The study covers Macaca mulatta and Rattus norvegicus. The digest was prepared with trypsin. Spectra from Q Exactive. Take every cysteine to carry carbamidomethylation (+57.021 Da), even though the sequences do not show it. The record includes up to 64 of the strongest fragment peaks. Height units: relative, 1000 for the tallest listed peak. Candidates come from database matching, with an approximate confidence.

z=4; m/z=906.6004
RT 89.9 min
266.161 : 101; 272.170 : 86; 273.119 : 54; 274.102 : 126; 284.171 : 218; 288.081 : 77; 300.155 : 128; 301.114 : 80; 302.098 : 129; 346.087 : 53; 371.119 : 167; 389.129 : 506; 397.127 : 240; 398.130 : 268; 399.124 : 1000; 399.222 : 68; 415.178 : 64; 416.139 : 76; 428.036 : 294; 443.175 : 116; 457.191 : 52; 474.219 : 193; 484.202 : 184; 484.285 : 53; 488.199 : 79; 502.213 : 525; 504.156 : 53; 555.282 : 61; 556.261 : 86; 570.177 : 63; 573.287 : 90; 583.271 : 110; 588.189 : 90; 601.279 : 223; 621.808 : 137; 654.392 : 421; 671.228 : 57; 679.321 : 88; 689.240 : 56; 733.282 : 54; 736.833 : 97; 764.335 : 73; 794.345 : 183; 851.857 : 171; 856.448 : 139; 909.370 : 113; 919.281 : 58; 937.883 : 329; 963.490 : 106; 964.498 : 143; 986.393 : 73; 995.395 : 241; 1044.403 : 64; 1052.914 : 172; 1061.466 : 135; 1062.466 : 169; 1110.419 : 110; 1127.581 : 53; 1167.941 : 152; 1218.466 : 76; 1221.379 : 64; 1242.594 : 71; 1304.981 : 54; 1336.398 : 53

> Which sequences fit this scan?
SDADLVGGGEDGDTDDDDGDDDDDDRDSDGLSIHK
Chance of being right: 99%
Other candidates: none close

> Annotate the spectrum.
284.171 -> y2; 484.285 -> y4; 654.392 -> y6; 856.448 -> y8; 1127.581 -> y10; 1242.594 -> y11; 621.808 -> y11++; 679.321 -> y12++; 736.833 -> y13++; 794.345 -> y14++; 851.857 -> y15++; 909.370 -> y16++; 937.883 -> y17++; 995.395 -> y18++; 1052.914 -> y19++; 1110.419 -> y20++; 1167.941 -> y21++; 1218.466 -> y22++; 274.102 -> b3; 389.129 -> b4; 502.213 -> b5; 601.279 -> b6; 266.161 -> y2-H2O; 555.282 -> y10-H2O++; 986.393 -> y18-H2O++; 1044.403 -> y19-NH3++; 371.119 -> b4-H2O; 484.202 -> b5-H2O; 583.271 -> b6-H2O; 474.219 -> a5; 573.287 -> a6; 288.081 -> int DGD; 300.155 -> int ADL; 301.114 -> int GGGE; 302.098 -> int DAD; 346.087 -> int DDD; 399.222 -> int ADLV

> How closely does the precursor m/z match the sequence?
The theoretical m/z is 906.5997, which gives an error of +0.8 ppm.